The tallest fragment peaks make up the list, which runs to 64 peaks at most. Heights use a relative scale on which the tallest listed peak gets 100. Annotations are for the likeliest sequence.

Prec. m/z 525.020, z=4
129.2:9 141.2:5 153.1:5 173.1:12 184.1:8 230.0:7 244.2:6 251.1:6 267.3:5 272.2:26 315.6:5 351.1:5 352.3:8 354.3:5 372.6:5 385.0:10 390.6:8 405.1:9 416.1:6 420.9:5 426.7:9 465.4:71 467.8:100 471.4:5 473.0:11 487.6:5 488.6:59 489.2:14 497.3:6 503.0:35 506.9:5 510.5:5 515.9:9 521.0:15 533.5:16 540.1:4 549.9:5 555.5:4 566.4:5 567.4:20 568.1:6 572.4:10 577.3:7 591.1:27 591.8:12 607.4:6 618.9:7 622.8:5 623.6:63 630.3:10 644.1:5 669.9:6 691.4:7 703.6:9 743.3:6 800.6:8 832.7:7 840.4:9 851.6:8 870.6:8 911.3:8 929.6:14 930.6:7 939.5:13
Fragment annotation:
b2	129.2
y6++	352.3
y3	405.1
y8++	465.4
precursor-H2O++++	521.0
y4	533.5
y16+++	591.1
y17+++	623.6
y6	703.6
y7	832.7
y8	929.6
y8 isotope	930.6
Sequence: AGTPAAEREDAVPEAVKTER
Posterior probability: 99%
Molecular formula: C87H145N27O33 | Calculated monoisotopic mass: 2096.0498 Da | Bond coverage: 8 of 19 | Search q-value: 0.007 | Protein match: tRNA-2-methylthio-N(6)-dimethylallyladenosine synthase (miaB, A9VYZ9) | Protein positions: 342-361

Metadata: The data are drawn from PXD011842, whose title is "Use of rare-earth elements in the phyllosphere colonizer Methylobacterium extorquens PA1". The sample material stems from Methylorubrum extorquens PA1. Sample conditions: strain: PA1; material: bacterial cells. The digestion used trypsin. Measured on Orbitrap Fusion (HCD). Fragment tolerance: 0.5 m/z.